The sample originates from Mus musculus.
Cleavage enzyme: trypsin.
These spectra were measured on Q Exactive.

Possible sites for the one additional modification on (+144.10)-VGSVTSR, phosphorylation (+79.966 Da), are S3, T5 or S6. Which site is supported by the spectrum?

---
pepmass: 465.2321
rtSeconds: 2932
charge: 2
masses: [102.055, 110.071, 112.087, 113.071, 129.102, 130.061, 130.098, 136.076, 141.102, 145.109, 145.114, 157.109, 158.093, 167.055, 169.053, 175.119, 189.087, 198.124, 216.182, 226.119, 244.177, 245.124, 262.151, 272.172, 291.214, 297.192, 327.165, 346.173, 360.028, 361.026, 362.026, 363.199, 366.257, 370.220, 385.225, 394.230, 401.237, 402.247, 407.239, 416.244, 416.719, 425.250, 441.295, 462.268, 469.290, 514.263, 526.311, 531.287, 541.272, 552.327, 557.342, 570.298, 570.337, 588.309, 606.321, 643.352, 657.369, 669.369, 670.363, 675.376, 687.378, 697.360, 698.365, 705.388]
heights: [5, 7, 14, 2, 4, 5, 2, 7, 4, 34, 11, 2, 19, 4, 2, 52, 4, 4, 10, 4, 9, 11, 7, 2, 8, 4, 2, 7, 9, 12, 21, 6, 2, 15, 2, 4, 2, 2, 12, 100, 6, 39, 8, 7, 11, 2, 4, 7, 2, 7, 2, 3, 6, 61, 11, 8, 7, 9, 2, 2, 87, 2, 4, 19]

The modified site is S3, giving (+144.10)-VGS(+79.97)VTSR. The modification must be on S3, not on T5, to fit y3 at 363.199 and y4 at 462.268. Checked against y2 at 262.151, y3 at 363.199 and y4 at 462.268: S3 fits, no fit for S6.

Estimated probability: 99%
What each peak is: [(175.119, "y1"), (262.151, "y2"), (363.199, "y3"), (462.268, "y4"), (244.177, "b1"), (157.109, "y1-H2O"), (158.093, "y1-NH3"), (245.124, "y2-NH3"), (346.173, "y3-NH3"), (531.287, "y5-H3PO4"), (588.309, "y6-H3PO4"), (370.220, "b3-H3PO4"), (469.290, "b4-H3PO4"), (570.337, "b5-H3PO4"), (657.369, "b6-H3PO4"), (216.182, "a1"), (416.244, "prec-H3PO4++"), (189.087, "int TS"), (112.087, "Imm-R-NH3"), (145.109, "intact tag")]